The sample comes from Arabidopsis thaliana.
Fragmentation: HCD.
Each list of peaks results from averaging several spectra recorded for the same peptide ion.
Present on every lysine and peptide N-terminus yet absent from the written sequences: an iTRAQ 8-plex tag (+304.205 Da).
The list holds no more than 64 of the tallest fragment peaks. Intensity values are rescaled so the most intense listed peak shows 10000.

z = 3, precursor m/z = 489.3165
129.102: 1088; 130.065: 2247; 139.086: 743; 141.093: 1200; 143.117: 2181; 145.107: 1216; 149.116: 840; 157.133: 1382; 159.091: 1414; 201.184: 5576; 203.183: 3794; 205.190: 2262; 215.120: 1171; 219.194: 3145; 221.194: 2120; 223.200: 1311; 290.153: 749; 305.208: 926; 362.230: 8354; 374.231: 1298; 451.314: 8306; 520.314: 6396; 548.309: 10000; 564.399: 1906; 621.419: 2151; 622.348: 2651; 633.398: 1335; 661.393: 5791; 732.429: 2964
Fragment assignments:
y1 +K	451.314
y2 +I	564.399
y3 +G	621.419
b1 +G	362.230
b2 +W	548.309
b3 +L	661.393
b4 +A	732.429
a2	520.314
a3	633.398
imm W	159.091
tag ion	305.208
Potential peptides:
1. GWLALGIK (confidence 99%)
Molecular formula: C56[13C]14H116N16[15N]2O15 | Monoisotopic mass: 1464.9278 Da | Protein match: ERBB-3 BINDING PROTEIN 1 (EBP1, Q96327) | Protein positions: 350-357